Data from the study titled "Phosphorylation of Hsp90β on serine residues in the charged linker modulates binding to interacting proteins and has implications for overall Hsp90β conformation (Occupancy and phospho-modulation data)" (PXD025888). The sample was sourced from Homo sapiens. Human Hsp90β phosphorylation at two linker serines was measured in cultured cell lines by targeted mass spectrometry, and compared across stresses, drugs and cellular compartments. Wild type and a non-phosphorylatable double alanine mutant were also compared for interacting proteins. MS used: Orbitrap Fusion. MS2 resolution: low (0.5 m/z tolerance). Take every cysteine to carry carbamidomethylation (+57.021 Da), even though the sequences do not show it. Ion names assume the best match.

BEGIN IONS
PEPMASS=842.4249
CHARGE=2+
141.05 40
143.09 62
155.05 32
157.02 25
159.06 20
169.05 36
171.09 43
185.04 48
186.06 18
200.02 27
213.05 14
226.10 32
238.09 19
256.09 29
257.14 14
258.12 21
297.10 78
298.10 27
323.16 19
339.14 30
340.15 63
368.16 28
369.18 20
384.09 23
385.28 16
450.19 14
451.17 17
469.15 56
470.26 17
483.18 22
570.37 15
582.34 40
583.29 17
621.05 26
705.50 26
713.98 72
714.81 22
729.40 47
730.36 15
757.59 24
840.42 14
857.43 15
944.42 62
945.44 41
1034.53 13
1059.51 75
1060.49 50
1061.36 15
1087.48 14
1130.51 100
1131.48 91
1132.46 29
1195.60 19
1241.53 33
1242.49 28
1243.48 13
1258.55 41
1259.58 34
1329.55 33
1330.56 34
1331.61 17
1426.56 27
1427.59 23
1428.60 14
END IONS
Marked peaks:
ion	m/z
y1 +K(+8.01)	155.05
y2 +A	226.10
y3 +N	340.15
y4 +E	469.15
y5 +L	582.34
y6 +F	729.40
y7 +Q	857.43
y8 +S	944.42
y9 +D	1059.51
y10 +A	1130.51
y11 +Q	1258.55
y12 +A	1329.55
y13 +P	1426.56
y13^2	713.98
y14^2 +S	757.59
b2 +GL	171.09
b3 +S	258.12
y3-NH3	323.16
y4-H2O	451.17
y7-NH3	840.42
a2	143.09
y4 13C	470.26
y5 13C	583.29
y6 13C	730.36
y8 13C	945.44
y9 13C	1060.49
y10 13C	1131.48
y11 13C	1259.58
y12 13C	1330.56
y13 13C	1427.59
Candidates:
  GLSPAQADSQFLENAK(+8.01) (prob. 0.99)
Modifications: a heavy SILAC label on K16
Calculated monoisotopic mass: 1682.8355 Da
Protein match: Band 4.1-like protein 2 (EPB41L2, O43491)
Residues: 384-399
Organism: Homo sapiens